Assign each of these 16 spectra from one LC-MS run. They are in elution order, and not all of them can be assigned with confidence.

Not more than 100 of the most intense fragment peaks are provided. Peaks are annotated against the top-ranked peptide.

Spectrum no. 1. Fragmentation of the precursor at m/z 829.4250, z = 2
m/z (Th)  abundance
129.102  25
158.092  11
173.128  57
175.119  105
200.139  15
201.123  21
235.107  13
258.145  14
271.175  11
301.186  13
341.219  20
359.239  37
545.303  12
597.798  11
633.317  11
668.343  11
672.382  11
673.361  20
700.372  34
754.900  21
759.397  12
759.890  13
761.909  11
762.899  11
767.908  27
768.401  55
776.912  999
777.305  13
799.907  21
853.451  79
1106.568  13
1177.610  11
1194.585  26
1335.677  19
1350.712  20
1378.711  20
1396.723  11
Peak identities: [(175.119, "y1"), (359.239, "y3"), (545.303, "y5"), (673.361, "y7"), (201.123, "b2"), (258.145, "b3"), (700.372, "b7"), (158.092, "y1-NH3"), (271.175, "y2-NH3"), (173.128, "a2"), (672.382, "a7")]
Assignment: SIGTANRPM[Carbamidomethyl]GAGEALR [0.35]

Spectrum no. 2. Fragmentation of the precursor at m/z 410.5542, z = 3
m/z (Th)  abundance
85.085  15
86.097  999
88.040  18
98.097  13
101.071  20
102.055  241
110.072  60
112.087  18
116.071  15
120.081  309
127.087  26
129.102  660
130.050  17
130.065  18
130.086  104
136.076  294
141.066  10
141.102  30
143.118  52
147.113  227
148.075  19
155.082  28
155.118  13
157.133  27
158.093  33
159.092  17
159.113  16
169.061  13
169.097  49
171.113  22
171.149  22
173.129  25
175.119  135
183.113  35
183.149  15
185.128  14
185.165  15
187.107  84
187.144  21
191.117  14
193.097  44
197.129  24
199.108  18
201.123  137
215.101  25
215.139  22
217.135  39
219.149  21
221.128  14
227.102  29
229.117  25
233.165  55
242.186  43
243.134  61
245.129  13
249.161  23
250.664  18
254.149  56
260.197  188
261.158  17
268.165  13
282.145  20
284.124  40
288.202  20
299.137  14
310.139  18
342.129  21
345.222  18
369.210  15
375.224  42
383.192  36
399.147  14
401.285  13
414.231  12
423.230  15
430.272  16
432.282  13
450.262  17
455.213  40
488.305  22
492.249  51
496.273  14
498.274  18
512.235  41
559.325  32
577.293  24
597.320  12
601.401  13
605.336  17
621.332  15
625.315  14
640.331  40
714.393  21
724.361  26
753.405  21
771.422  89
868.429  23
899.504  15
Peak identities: [(147.113, "y1"), (492.249, "y4"), (605.336, "y5"), (171.113, "b1"), (268.165, "b2"), (383.192, "b3"), (512.235, "b4"), (625.315, "b5"), (129.102, "y1-H2O"), (130.086, "y1-NH3"), (143.118, "a1"), (597.320, "a5"), (342.129, "int. PDE"), (455.213, "int. PDEI"), (86.097, "imm(L/I)"), (88.040, "imm(D)"), (102.055, "imm(E)")]
Assignment: [Carbamidomethyl]-IPDEIIDMVK [0.75]

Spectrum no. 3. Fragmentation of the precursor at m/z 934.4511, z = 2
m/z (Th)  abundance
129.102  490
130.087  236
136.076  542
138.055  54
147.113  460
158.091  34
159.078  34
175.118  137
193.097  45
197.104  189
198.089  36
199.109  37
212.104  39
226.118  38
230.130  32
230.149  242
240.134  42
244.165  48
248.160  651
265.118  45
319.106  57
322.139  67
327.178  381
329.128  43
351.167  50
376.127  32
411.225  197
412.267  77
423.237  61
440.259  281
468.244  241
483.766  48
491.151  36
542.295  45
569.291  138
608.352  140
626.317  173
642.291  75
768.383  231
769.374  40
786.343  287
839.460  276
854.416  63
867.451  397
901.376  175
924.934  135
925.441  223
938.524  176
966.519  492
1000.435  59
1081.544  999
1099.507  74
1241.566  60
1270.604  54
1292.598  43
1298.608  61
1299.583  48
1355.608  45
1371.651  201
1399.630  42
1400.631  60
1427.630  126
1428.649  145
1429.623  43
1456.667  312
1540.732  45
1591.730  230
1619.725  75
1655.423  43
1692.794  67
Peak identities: [(147.113, "y1"), (248.160, "y2"), (411.225, "y3"), (468.244, "y4"), (569.291, "y5"), (626.317, "y6"), (786.343, "y7"), (901.376, "y8"), (1000.435, "y9"), (1099.507, "y10"), (1427.630, "y13"), (1540.732, "y14"), (769.374, "b7"), (1299.583, "b12"), (1400.631, "b13"), (129.102, "y1-H2O"), (130.087, "y1-NH3"), (230.149, "y2-H2O"), (925.441, "precursor-H2O^2"), (319.106, "int. C[Carbamidomethyl]GT"), (322.139, "int. TGY"), (329.128, "int. PAC[Carbamidomethyl]"), (376.127, "int. C[Carbamidomethyl]GTG"), (642.291, "int. PAC[Carbamidomethyl]VVD"), (136.076, "imm(Y)")]
Assignment: [Carbamyl]-AGRLPAC[Carbamidomethyl]VVDC[Carbamidomethyl]GTGYTK [0.80]

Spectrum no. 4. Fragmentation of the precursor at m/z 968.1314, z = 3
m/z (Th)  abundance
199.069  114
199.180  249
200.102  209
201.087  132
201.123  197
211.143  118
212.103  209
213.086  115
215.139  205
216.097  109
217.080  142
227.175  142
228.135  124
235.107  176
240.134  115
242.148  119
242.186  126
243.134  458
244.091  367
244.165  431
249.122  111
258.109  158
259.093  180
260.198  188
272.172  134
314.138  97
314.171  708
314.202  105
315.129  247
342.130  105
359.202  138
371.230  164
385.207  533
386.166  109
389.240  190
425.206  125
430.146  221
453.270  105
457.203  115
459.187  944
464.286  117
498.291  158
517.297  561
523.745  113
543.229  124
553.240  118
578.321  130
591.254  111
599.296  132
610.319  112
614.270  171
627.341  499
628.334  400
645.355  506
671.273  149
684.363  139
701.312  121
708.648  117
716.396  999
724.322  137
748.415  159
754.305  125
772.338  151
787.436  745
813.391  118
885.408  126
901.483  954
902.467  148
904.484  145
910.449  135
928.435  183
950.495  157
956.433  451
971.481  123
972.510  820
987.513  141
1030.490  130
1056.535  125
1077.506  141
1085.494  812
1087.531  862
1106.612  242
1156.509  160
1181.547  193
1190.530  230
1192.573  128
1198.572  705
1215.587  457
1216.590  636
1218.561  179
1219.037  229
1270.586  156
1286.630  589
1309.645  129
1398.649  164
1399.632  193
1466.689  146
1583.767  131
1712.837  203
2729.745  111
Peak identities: [(260.198, "y2"), (389.240, "y3"), (517.297, "y4"), (645.355, "y5"), (716.396, "y6"), (787.436, "y7"), (901.483, "y8"), (972.510, "y9"), (1087.531, "y10"), (1215.587, "y11"), (1286.630, "y12"), (1712.837, "y16"), (314.171, "b3"), (385.207, "b4"), (498.291, "b5"), (627.341, "b6"), (1190.530, "b10"), (242.186, "y2-H2O"), (371.230, "y3-H2O"), (628.334, "y5-NH3"), (1198.572, "y11-NH3"), (599.296, "y11-H2O^2"), (199.069, "int. DT-H2O"), (200.102, "int. AQ"), (201.087, "int. EA"), (213.086, "int. DP"), (215.139, "int. TL"), (216.097, "int. QD-CO"), (217.080, "int. DT"), (243.134, "int. LE"), (244.091, "int. QD"), (258.109, "int. QE"), (315.129, "int. AQD"), (386.166, "int. QQE"), (457.203, "int. AQQE"), (1216.590, "y11 iso1")]
Assignment: ALEALEPM[Carbamidomethyl]YDPDTLAQDANAAQQELK [0.50]

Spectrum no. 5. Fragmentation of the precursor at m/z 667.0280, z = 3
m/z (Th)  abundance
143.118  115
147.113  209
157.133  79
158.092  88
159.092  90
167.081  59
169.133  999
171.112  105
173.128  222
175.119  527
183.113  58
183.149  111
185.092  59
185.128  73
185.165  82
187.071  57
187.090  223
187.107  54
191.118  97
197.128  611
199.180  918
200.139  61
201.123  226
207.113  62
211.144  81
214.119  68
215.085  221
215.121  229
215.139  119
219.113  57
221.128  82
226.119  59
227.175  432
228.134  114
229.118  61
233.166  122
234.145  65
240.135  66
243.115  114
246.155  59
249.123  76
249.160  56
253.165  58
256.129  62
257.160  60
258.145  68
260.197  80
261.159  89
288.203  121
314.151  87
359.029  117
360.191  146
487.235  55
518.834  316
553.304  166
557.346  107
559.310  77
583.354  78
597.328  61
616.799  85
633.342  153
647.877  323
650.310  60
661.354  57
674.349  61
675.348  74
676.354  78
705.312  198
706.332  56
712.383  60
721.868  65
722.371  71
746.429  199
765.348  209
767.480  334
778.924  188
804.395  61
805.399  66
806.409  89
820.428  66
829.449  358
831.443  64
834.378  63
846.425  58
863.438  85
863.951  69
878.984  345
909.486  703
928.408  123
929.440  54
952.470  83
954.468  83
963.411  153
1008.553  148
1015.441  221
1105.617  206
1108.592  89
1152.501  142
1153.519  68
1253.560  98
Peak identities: no ion series assigned
Assignment: no peptide assigned

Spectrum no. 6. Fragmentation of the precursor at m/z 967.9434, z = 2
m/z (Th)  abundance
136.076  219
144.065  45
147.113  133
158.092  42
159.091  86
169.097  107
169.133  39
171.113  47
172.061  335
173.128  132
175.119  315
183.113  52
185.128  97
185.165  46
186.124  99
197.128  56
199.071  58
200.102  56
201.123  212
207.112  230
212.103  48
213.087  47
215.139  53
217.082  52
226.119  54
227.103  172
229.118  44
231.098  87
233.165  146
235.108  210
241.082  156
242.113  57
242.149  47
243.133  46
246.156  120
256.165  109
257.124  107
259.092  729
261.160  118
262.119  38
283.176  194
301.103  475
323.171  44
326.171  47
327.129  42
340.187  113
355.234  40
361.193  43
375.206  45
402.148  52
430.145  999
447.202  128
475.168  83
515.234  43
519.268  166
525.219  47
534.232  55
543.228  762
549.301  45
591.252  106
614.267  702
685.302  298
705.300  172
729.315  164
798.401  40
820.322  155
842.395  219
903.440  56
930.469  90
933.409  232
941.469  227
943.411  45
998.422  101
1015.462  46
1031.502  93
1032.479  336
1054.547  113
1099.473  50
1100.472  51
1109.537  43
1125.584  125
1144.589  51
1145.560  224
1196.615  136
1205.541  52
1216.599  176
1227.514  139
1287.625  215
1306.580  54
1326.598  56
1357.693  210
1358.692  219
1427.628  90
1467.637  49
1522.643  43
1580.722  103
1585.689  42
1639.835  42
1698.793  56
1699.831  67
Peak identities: [(175.119, "y1"), (246.156, "y2"), (519.268, "y4"), (998.422, "y8"), (1099.473, "y9"), (1227.514, "y10"), (614.267, "y10^2"), (1326.598, "y11"), (1427.628, "y12"), (1585.689, "y14"), (1698.793, "y15"), (235.108, "b2"), (158.092, "y1-NH3"), (207.112, "a2"), (159.091, "imm(W)"), (1100.472, "y9 iso1")]
Assignment: SFISATVQTGFC[Carbamidomethyl]DWSAR as its M+2 isotope [0.90]
Formula: C85H125N23O27S
Protein match: Regulatory-associated protein of mTOR (RPTOR, Q8N122)
Protein positions: 949-965
Order taken from the database: S1-F2, S4-A5, G10-D13, W14-S15

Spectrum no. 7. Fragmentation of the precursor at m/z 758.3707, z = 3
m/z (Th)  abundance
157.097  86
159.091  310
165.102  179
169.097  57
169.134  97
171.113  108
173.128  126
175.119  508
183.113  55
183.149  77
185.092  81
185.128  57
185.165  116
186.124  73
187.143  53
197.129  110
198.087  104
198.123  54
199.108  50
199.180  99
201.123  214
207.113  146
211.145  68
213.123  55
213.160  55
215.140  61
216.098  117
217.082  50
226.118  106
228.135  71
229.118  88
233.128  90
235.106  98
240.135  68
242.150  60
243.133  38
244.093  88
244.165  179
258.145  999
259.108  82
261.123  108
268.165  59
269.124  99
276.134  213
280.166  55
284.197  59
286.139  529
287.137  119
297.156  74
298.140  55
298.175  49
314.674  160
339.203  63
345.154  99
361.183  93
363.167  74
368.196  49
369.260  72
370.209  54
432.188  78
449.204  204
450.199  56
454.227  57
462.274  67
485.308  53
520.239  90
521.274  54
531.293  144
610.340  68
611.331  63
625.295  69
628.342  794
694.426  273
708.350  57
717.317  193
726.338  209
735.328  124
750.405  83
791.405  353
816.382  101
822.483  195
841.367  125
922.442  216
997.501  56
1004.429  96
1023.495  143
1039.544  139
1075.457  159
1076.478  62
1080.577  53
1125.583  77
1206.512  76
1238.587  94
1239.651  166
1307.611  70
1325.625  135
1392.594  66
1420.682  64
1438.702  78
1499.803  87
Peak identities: [(175.119, "y1"), (625.295, "y5"), (726.338, "y6"), (841.367, "y7"), (1004.429, "y8"), (1075.457, "y9"), (1206.512, "y10"), (1392.594, "y11"), (171.113, "b2"), (284.197, "b3"), (287.137, "y2-NH3"), (159.091, "imm(W)")]
Assignment: VAIAGAPVTVWMAYDTGYTER as its M+2 isotope [0.90]
Formula: C103H155N25O31S
Protein match: Dipeptidyl peptidase 9 (DPP9, Q86TI2)
Protein positions: 749-769
Order taken from the database: V1-A2, A4-V10, G17-E20

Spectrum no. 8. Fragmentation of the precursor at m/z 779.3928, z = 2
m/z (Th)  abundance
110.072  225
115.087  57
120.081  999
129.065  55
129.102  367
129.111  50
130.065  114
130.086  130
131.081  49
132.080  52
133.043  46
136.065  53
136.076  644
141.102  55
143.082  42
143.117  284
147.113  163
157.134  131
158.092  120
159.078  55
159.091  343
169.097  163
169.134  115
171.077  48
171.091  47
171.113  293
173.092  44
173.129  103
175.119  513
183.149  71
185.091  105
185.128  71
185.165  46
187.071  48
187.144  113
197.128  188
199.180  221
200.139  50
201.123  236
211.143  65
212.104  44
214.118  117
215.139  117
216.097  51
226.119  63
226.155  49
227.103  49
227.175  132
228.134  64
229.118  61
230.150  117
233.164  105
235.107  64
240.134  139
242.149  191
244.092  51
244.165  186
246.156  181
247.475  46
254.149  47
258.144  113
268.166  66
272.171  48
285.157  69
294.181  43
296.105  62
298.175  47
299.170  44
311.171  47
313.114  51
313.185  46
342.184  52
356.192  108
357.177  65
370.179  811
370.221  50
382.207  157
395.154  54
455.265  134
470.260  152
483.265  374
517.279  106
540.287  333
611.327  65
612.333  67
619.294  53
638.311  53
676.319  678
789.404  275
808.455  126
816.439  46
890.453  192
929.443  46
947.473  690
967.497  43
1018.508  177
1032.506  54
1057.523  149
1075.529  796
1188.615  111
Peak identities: [(175.119, "y1"), (246.156, "y2"), (619.294, "y5"), (676.319, "y6"), (789.404, "y7"), (890.453, "y8"), (947.473, "y9"), (1018.508, "y10"), (1075.529, "y11"), (1188.615, "y12"), (370.179, "b3"), (483.265, "b4"), (540.287, "b5"), (611.327, "b6"), (158.092, "y1-NH3"), (1057.523, "y11-H2O"), (342.184, "a3"), (455.265, "a4"), (242.149, "int. LGA"), (285.157, "int. NVA"), (299.170, "int. LGAG"), (133.043, "imm(C(cam))")]
Assignment: C[Pyro-carbamidomethyl]LLLGAGTLGC[Carbamidomethyl]NVAR [0.70]

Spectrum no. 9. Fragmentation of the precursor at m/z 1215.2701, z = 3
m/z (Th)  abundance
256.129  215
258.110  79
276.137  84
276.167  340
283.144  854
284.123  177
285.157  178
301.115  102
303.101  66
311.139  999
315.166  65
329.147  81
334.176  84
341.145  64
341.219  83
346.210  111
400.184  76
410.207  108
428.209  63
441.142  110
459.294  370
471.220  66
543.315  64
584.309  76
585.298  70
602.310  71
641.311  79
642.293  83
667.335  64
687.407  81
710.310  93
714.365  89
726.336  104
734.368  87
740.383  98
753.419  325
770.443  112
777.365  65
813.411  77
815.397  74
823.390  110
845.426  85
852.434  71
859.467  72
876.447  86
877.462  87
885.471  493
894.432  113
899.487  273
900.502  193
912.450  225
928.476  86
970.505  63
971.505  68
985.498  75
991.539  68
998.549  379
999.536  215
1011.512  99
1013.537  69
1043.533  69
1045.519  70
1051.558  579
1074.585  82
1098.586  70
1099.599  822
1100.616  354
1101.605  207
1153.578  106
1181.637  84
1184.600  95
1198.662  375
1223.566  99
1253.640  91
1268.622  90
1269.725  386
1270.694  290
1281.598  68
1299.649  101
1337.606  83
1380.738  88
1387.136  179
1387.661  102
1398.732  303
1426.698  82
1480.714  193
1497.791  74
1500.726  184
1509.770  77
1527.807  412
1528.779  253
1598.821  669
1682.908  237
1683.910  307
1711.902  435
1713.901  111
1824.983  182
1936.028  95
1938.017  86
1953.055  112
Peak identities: [(276.167, "y2"), (734.368, "y6"), (1153.578, "y9"), (1268.622, "y10"), (1480.714, "y12"), (1223.566, "y20^2"), (1337.606, "y22^2"), (1387.136, "y23^2"), (1500.726, "y25^2"), (845.426, "y7-NH3")]
Assignment: GFDPLLNLVLDGTIEYMRDPDDQYKLTEDTR as its M+1 isotope [0.65]

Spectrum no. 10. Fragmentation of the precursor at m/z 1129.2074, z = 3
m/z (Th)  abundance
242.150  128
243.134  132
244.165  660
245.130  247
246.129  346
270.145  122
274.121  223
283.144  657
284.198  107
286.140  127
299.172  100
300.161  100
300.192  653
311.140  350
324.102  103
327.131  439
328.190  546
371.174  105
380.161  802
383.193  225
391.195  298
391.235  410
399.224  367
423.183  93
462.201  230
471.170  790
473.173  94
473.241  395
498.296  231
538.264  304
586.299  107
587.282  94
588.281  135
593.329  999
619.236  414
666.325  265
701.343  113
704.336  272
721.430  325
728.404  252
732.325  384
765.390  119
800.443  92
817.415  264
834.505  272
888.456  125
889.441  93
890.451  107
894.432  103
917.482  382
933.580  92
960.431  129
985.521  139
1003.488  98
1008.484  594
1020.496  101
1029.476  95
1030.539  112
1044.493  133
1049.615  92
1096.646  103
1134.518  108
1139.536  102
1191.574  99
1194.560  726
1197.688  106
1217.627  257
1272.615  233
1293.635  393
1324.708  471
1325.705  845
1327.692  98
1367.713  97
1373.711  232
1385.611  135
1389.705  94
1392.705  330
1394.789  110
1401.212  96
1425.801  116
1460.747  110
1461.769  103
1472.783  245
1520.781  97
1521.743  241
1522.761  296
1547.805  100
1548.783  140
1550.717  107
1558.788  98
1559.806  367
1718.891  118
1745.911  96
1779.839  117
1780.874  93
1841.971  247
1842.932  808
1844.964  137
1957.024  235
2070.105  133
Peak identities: [(391.195, "y3"), (538.264, "y4"), (666.325, "y5"), (765.390, "y6"), (383.193, "y6^2"), (894.432, "y7"), (1008.484, "y8"), (1194.560, "y9"), (1293.635, "y10"), (1392.705, "y11"), (1521.743, "y12"), (1030.539, "b10")]
Assignment: NVPGIDSAYLAMDTEEGVEVVWNEVQFSER as its M+2 isotope [0.85]
Formula: C148H223N37O52S
Protein match: Nuclear receptor-binding protein (NRBP1, Q9UHY1)
Protein positions: 75-104
Order taken from the database: N1-L10, A11-V18, S28-R30

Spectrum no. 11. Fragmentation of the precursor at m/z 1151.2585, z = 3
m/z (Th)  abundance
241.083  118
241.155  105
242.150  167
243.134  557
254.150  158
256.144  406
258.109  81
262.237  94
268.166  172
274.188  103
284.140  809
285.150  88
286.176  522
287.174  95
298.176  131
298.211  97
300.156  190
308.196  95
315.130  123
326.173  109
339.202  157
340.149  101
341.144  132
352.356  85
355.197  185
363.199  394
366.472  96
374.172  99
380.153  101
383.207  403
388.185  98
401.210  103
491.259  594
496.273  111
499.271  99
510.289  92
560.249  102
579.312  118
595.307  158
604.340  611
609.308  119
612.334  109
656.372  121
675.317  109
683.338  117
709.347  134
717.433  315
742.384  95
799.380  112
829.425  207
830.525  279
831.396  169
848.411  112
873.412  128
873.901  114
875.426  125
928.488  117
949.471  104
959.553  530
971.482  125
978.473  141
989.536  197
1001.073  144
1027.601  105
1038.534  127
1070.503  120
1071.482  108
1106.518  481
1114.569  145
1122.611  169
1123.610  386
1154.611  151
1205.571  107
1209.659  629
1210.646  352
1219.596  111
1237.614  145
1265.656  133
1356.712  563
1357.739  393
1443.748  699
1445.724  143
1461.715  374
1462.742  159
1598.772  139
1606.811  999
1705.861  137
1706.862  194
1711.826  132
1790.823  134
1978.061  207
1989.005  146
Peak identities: [(363.199, "y3"), (491.259, "y4"), (604.340, "y5"), (717.433, "y6"), (830.525, "y7"), (959.553, "y8"), (1122.611, "y9"), (1209.659, "y10"), (1356.712, "y11"), (1443.748, "y12"), (1606.811, "y13"), (1705.861, "y14"), (1989.005, "y16"), (243.134, "b2"), (1038.534, "b9"), (1461.715, "b12"), (355.197, "int. PEK"), (374.172, "int. FEP"), (383.207, "int. PWV"), (560.249, "int. FEPW"), (683.338, "int. PEKQAE"), (1123.610, "y9 iso1"), (1706.862, "y14 iso1")]
Assignment: EILPEKQAEFFEPWVYSFSYELILQSTR as its M+2 isotope [0.99]
Formula: C164H237N35O47
Protein match: DNA-dependent protein kinase catalytic subunit (PRKDC, P78527)
Protein positions: 632-659
Order taken from the database: E1-I2, L3-E9, F10-E12, P13-W14, S26-R28

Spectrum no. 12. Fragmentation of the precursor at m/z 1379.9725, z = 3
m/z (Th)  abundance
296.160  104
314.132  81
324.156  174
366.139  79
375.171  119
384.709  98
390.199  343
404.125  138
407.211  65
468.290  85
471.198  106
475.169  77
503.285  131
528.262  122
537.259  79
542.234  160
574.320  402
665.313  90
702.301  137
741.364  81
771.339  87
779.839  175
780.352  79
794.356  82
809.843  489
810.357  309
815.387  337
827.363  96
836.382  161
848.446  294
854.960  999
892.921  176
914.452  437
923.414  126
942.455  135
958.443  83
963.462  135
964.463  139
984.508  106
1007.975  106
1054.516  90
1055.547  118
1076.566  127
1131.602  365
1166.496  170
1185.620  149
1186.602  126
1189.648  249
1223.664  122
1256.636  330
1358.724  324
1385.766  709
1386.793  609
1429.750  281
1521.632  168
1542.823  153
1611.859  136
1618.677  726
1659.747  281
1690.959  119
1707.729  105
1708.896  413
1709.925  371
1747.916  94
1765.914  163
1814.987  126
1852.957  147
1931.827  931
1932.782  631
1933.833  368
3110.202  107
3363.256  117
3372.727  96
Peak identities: [(537.259, "y4"), (665.313, "y5"), (794.356, "y6"), (923.414, "y7"), (1166.496, "y9"), (1521.632, "y12"), (1618.677, "y13"), (809.843, "y13^2"), (1931.827, "y16"), (702.301, "b6"), (815.387, "b7"), (914.452, "b8"), (1185.620, "b11"), (1256.636, "b12"), (1659.747, "b16"), (1054.516, "b10-H2O"), (314.132, "int. PES"), (324.156, "int. PPE"), (404.125, "int. C[Carbamidomethyl]GAD")]
Assignment: HC[Carbamidomethyl]GYLALVSALAC[Carbamidomethyl]GADWVFLPESPPEEGWEEQMC[Carbamidomethyl]VK as its M+2 isotope [0.90]
Formula: C184H271N45O56S4
Protein match: ATP-dependent 6-phosphofructokinase, platelet type (PFKP, Q01813)
Protein positions: 220-255
Order taken from the database: H1-A6, S9-L11, C13-D16, W17-L20, P21-S23, P25-E27, G28-W29, M33-K36

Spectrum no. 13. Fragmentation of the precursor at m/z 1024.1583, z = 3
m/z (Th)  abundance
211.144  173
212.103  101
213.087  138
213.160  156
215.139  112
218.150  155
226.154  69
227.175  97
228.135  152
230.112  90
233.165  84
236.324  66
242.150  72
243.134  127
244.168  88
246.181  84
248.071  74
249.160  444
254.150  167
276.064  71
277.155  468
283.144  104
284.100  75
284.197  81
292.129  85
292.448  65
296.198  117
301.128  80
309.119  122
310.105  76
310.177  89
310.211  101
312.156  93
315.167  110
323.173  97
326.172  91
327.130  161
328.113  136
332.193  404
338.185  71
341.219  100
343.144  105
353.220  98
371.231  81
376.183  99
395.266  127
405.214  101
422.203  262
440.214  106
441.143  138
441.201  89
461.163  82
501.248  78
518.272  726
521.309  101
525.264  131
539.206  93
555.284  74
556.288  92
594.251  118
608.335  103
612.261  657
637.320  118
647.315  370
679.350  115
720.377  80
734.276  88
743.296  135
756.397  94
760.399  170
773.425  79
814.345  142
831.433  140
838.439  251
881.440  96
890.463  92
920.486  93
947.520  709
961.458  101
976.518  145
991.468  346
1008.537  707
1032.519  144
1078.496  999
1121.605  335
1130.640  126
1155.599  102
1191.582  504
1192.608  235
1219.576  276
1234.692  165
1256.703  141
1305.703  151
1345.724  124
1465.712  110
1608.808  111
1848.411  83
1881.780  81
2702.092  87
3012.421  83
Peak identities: [(218.150, "y2"), (332.193, "y3"), (518.272, "y4"), (647.315, "y5"), (760.399, "y6"), (831.433, "y7"), (991.468, "y8"), (1078.496, "y9"), (1191.582, "y10"), (277.155, "b2"), (315.167, "y3-NH3"), (501.248, "y4-NH3"), (249.160, "a2"), (212.103, "int. GAT-H2O"), (230.112, "int. GAT"), (242.150, "int. LGA"), (284.197, "int. LLG"), (341.219, "int. NLL"), (461.163, "int. C[Carbamidomethyl]WN")]
Assignment: YLLGATENGILC[Carbamidomethyl]C[Carbamidomethyl]WNLLSC[Carbamidomethyl]ALEWNAK as its M+1 isotope [0.55] / YLLGATENGILC[Carbamidomethyl]C[Carbamidomethyl]WN[Deamidated]LLSC[Carbamidomethyl]ALEWNAK [0.20] / YLLGATEN[Deamidated]GILC[Carbamidomethyl]C[Carbamidomethyl]WNLLSC[Carbamidomethyl]ALEWNAK [0.10]
Protein match: WD repeat-containing protein 75 (WDR75, Q8IWA0)
Protein positions: 555-580

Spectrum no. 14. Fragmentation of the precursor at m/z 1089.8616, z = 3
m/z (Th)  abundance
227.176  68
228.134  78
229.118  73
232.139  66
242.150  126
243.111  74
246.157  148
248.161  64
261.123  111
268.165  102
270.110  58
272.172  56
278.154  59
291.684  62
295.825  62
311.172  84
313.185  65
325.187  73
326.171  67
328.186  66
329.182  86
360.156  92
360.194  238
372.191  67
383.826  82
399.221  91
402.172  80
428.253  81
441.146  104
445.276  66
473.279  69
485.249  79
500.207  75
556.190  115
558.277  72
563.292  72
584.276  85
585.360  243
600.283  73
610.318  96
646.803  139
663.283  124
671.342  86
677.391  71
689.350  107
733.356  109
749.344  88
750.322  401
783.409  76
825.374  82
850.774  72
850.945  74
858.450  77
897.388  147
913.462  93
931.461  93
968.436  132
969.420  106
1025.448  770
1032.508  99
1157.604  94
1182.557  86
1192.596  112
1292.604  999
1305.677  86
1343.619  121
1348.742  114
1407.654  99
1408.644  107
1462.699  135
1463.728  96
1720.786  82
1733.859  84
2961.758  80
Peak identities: [(246.157, "y2"), (663.283, "y5"), (750.322, "y6"), (897.388, "y7"), (968.436, "y8"), (1025.448, "y9"), (1292.604, "y12"), (646.803, "y12^2"), (1407.654, "y13"), (1720.786, "y16"), (689.350, "b6"), (931.461, "b8"), (485.249, "y4-H2O"), (671.342, "b6-H2O"), (913.462, "b8-H2O"), (228.134, "int. GLG"), (242.150, "int. LAG"), (268.165, "int. PGL"), (270.110, "int. DPG"), (325.187, "int. PGLG"), (360.194, "int. PYV"), (473.279, "int. LPYV"), (733.356, "int. PYVLEM")]
Assignment: SELPYVLEMVAELAGQQDPGLGAFSC[Carbamidomethyl]QEAR as its M+2 isotope [0.90]
Formula: C141H221N37O48S2
Protein match: E3 ubiquitin-protein ligase RNF31 (RNF31, Q96EP0)
Protein positions: 526-555
Order taken from the database: S1-V6, L7-E8, M9-A14, G15-Q17, P19-L21, C26-E28, A29-R30

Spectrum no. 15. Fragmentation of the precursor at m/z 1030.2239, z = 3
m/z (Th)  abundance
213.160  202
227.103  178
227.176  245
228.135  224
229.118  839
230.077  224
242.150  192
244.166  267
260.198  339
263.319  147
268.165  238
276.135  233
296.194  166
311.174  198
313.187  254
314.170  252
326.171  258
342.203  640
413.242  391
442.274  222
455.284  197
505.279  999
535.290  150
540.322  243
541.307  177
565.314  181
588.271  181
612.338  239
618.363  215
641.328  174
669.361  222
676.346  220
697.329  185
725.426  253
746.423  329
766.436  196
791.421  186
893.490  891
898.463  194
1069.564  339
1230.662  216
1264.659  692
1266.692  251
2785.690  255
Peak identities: [(260.198, "y2"), (505.279, "y4"), (618.363, "y5"), (746.423, "y6"), (893.490, "y7"), (1264.659, "y11"), (229.118, "b2"), (342.203, "b3"), (455.284, "b4"), (725.426, "b7"), (213.160, "int. VL"), (227.176, "int. LL"), (228.135, "int. IN"), (242.150, "int. QI"), (276.135, "int. FQ"), (313.187, "int. LAQ"), (314.170, "int. VDV"), (413.242, "int. DLLA")]
Assignment: LDLLAQAGVDVVVLDSSQGNSIFQINMIK as its M+1 isotope [0.90]
Formula: C136H227N35O44S
Protein match: Inosine-5'-monophosphate dehydrogenase 2 (IMPDH2, P12268)
Protein positions: 260-288
Order taken from the database: L1-D2, A5-A7, G8-Q18, G19-I22, N26-M27, I28-K29

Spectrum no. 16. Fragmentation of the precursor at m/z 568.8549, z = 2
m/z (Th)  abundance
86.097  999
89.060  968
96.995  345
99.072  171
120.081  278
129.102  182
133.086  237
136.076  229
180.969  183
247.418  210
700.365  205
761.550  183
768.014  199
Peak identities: [(86.097, "imm(L/I)")]
Assignment: KILLNIEHR as its M+1 isotope [0.55]

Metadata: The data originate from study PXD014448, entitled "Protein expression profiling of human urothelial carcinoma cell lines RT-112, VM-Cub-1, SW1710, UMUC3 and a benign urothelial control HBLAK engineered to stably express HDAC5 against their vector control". Organism of origin: Homo sapiens. Experimental condition: strain: UM-UC-3; material: cultured cells; genotype: empty vector control; health: urothelial carcinoma; medium: DMEM GlutaMAX with 10% fetal calf serum. Peptides were produced with trypsin as the protease. The measurements used Q Exactive as the mass spectrometer and HCD for fragmentation.